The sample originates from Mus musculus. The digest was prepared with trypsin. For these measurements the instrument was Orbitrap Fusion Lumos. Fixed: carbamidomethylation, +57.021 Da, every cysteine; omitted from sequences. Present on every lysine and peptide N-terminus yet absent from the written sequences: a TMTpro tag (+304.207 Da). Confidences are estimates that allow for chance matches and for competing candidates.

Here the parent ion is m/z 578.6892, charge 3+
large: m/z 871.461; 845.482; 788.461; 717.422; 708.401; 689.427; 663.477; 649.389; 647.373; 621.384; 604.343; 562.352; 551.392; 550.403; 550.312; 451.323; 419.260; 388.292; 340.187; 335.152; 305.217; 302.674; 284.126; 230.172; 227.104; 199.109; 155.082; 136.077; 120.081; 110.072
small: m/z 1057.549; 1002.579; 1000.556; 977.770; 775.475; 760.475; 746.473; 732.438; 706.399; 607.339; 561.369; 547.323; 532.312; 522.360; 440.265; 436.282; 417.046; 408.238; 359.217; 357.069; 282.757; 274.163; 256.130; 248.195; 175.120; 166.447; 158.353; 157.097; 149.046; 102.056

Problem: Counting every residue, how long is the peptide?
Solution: Number of residues: 11.

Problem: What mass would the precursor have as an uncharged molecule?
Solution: By the relation M = (m/z − 1.00728) × 3, M is 1733.046 Da.

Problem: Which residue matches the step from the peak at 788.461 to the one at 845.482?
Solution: The residue mass of glycine (G) is 57.021, which matches the gap of 57.021.

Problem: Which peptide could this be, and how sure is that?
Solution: NQGLAGPELVK
Match confidence: secure, 99%

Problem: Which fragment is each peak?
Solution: 102.056 is Imm-E; 284.126 is internal GPE; 305.217 is tag ion; 340.187 is internal PEL; 419.260 is b1; 436.282 is y5-H2O 2+; 451.323 is y1; 547.323 is b2; 604.343 is b3; 649.389 is y10-H2O 2+; 663.477 is y3; 689.427 is a4; 717.422 is b4; 788.461 is b5; 845.482 is b6